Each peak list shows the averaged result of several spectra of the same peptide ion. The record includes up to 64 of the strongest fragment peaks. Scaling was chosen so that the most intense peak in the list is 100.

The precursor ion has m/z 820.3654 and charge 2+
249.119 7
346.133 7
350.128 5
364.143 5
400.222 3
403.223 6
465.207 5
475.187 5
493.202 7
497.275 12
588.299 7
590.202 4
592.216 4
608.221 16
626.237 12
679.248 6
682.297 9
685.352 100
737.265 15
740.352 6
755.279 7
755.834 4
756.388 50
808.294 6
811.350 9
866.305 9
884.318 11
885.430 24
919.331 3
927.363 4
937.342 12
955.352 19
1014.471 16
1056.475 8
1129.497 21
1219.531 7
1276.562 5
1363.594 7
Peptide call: EFSFDEEAPGQEVR
Chance of being right: 0.99
Also possible: -
Calculated monoisotopic mass: 1638.7162 Da; Share of listed intensity explained: 85%; Backbone bonds with an ion: 10 of 13; Residues whose order the peaks leave open: G10-Q11, E12-R14
Marked peaks: 249.119 -> a2; 346.133 -> b3-H2O; 350.128 -> internal SFD; 364.143 -> b3; 403.223 -> y3; 493.202 -> b4-H2O; 588.299 -> y5; 608.221 -> b5-H2O; 626.237 -> b5; 682.297 -> y12++; 685.352 -> y6; 737.265 -> b6-H2O; 755.279 -> b6; 755.834 -> y13++; 756.388 -> y7; 811.350 -> prec-H2O++; 866.305 -> b7-H2O; 884.318 -> b7; 885.430 -> y8; 927.363 -> a8; 937.342 -> b8-H2O; 955.352 -> b8; 1014.471 -> y9; 1129.497 -> y10; 1276.562 -> y11; 1363.594 -> y12

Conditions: The sample originates from Zea mays. Fragmentation: CID.